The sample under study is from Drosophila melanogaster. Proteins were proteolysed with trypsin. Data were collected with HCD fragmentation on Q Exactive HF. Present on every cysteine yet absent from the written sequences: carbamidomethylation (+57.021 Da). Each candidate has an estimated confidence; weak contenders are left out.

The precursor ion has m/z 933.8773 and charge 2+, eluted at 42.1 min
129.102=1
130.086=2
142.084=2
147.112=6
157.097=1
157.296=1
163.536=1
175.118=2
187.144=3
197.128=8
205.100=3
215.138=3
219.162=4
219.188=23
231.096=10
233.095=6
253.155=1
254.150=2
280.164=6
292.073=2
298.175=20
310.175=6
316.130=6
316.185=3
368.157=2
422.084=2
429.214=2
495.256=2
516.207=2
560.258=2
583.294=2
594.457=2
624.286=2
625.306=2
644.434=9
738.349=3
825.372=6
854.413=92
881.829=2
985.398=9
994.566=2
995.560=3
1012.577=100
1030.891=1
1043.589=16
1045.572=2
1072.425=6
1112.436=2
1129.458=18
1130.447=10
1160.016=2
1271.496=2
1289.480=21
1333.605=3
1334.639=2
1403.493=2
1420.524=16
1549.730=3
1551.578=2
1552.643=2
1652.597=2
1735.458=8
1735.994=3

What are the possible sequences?
ITTMMCGSCSNENAYK - 99%

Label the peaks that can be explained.
y11 = 1289.480, b3-H2O = 298.175, y10 = 1129.458, y12 = 1420.524, y8 = 985.398, b2-H2O = 197.128, y7 = 825.372, y9 = 1072.425, y1 = 147.112, y2 = 310.175, b3 = 316.185, b2 = 215.138, y6 = 738.349, a2 = 187.144, y4 = 495.256, b4-H2O = 429.214, y13 = 1551.578, y12-NH3 = 1403.493, y10-NH3 = 1112.436, y14 = 1652.597, b5-H2O = 560.258, y1-NH3 = 130.086, y1-H2O = 129.102

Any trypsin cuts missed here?
Missed cleavages: none.